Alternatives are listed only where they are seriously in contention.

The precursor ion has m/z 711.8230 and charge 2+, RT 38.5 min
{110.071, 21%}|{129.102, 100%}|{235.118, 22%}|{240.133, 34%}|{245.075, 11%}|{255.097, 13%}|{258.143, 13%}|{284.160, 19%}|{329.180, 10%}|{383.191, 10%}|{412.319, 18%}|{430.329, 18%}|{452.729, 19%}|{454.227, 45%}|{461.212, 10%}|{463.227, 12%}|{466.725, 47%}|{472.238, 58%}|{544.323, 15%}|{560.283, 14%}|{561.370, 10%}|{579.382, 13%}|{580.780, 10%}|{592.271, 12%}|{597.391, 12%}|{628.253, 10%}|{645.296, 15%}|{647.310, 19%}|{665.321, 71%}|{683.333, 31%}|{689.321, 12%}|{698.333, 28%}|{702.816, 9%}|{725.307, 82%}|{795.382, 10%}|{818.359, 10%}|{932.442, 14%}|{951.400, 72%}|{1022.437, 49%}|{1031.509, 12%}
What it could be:
- [+42.0106]-TEKAPEPHVEED 0.99
Chemical formula: C60H91N15O25; Share of listed intensity explained: 65%; Backbone bonds with an ion: 8 of 11; Measured neutral mass: 1421.631 Da; Residues the ladder does not order: T1-K3, P5-E6
Ion assignments: 110.07 is immonium H, 235.12 is internal PH, 240.13 is internal EK-H2O, 245.08 is y2-H2O, 255.10 is b2-H2O, 258.14 is internal EK, 329.18 is internal EKA, 383.19 is b3-H2O, 454.23 is b4-H2O, 461.21 is internal PEPH, 463.23 is internal EPHV, 466.73 is b8(2+), 472.24 is b4, 560.28 is internal PEPHV, 580.78 is b10(2+), 592.27 is internal PHVEE, 628.25 is y5, 645.30 is b11(2+), 689.32 is internal PEPHVE, 698.33 is b6, 702.82 is parent-H2O(2+), 725.31 is y6, 795.38 is b7, 932.44 is b8, 951.40 is y8, 1022.44 is y9, 1031.51 is b9

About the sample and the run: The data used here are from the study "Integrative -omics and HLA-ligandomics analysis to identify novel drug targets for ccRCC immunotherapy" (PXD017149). The sample was sourced from Homo sapiens. HLA class I (W6/32) and class II (Tü39, L243) peptide complexes immunoaffinity purified from tissue; peptides analysed by reversed-phase nanoLC-MS/MS on LTQ Orbitrap, five technical replicates per sample; Proteome Discoverer search, unspecific cleavage, 5% FDR. Sample details: material: tumor tissue; clinical group: clear cell renal cell carcinoma; extract: HLA class II peptides (Tü39 and L243 immunoprecipitation). These are peptides measured without any protease digest. How were the spectra acquired? On LTQ Orbitrap, using HCD.